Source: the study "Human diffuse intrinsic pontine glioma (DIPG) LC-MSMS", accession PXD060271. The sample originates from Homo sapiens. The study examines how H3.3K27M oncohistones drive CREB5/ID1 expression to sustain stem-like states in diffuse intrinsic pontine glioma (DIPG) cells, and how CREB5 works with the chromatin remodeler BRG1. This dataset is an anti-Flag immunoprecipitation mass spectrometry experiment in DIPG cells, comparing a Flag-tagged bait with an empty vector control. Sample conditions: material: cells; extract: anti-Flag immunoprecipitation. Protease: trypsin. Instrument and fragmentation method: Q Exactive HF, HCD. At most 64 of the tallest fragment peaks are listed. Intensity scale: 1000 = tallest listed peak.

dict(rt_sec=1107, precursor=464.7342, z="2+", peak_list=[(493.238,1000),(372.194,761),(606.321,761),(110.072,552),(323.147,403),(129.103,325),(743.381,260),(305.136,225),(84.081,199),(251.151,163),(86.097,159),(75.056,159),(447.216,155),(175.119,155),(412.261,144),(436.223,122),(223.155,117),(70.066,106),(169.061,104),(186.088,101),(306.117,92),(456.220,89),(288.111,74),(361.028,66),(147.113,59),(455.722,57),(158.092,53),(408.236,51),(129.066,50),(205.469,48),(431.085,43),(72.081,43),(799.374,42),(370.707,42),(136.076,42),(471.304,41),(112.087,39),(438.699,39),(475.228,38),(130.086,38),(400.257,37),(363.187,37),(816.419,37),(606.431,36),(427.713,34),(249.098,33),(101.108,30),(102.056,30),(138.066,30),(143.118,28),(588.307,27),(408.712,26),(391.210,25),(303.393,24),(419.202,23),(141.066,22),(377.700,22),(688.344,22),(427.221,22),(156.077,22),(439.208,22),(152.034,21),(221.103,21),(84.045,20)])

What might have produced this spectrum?
GQHLGSSSR (confidence 0.99)

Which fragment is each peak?
84.045 immonium Q-NH3; 86.097 immonium L/I; 110.072 immonium H; 112.087 immonium R-NH3; 158.092 a_2; 169.061 b_2-NH3; 175.119 y_1; 186.088 b_2; 223.155 int HL-CO; 251.151 int HL; 305.136 b_3-H2O; 306.117 b_3-NH3; 323.147 b_3; 363.187 y_7-H2O^2; 372.194 y_7^2; 419.202 b_4-NH3; 427.221 y_8-H2O^2; 427.713 y_8-NH3^2; 456.220 p-NH3^2; 475.228 y_5-H2O; 493.238 y_5; 588.307 y_6-H2O; 606.321 y_6; 743.381 y_7

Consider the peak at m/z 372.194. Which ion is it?
The ion y_7^2 accounts for m/z 372.194: the last 7 residues (HLGSSSR), charge 2+.

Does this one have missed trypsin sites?
It has none.

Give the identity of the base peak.
You are looking at y_5 at m/z 493.238, which corresponds to the last 5 residues (GSSSR), charge 1+.

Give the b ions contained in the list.
b2 and b3.